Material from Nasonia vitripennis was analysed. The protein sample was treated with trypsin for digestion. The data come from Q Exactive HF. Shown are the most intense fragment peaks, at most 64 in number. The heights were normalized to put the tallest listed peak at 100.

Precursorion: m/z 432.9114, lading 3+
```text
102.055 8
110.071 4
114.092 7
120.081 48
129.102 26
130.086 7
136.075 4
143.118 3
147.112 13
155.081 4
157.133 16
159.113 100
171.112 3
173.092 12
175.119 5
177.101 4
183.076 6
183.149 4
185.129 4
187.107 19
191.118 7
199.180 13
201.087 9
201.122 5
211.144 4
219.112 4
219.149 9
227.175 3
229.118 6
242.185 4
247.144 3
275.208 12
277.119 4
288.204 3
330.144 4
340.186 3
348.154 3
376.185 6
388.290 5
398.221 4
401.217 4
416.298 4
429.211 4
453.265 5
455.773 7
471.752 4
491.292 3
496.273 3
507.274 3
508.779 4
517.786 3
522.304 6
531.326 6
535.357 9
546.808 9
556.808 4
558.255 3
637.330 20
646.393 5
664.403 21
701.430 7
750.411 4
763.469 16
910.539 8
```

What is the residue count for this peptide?
Its length is 11 residues.

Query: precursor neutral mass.
First m/z − 1.00728, then × 3: 1295.712 Da.

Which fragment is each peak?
[(147.112, "y1+ +K"), (275.208, "y2+ +K"), (388.290, "y3+ +I"), (535.357, "y4+ +F"), (664.403, "y5+ +E"), (763.469, "y6+ +V"), (910.539, "y7+ +F"), (455.773, "y7++"), (491.292, "y8++ +A"), (187.107, "b2+ +SV"), (129.102, "y1-H2O+"), (130.086, "y1-NH3+"), (646.393, "y5-H2O+"), (546.808, "y9-H2O++"), (159.113, "a2+"), (173.092, "internal EA-CO"), (183.076, "internal EA-H2O"), (191.118, "internal AF-CO"), (201.087, "internal EA"), (201.122, "internal VE-CO"), (219.112, "internal AF"), (219.149, "internal FV-CO"), (229.118, "internal VE"), (242.185, "internal IK"), (247.144, "internal FV"), (277.119, "internal EF"), (330.144, "internal EAF-H2O"), (348.154, "internal EAF"), (376.185, "internal FVE"), (102.055, "Imm-E"), (120.081, "Imm-F")]

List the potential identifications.
SVEAFVEFIKK
Reliability: 0.99

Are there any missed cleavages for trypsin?
1 missed: after K10.

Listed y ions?
y1, y2, y3, y4, y5, y6, y7 and y8.